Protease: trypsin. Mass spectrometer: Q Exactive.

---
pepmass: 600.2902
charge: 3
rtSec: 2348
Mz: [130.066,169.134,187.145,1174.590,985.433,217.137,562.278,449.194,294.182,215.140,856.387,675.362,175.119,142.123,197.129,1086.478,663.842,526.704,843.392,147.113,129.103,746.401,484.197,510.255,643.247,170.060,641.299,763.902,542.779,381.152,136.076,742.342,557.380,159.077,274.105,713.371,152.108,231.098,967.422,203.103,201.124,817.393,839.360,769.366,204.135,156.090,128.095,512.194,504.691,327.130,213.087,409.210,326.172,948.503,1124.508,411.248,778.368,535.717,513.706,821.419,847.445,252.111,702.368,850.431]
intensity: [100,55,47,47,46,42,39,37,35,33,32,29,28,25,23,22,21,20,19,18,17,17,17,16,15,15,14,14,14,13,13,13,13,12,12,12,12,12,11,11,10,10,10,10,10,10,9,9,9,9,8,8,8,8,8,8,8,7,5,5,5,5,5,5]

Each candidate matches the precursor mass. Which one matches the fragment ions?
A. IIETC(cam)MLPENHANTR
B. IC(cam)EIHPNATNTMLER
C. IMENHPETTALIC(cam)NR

Pick C, IMENHPETTALIC(cam)NR.

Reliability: 99%
Assignments: 175.119 is y1+, 449.194 is y3+, 562.278 is y4+, 675.362 is y5+, 746.401 is y6+, 847.445 is y7+, 948.503 is y8+, 1174.590 is y10+, 843.392 is y14++, 1124.508 is b10+, 769.366 is y13-NH3++, 217.137 is a2+, 381.152 is internal-ENH, 512.194 is internal-MENH
Further peaks fit a co-eluting peptide: DFHENPELDYQVHR (3+, m/z 600.28): 411.248 is y3+, 643.247 is b5+, 702.368 is y5+, 817.393 is y6+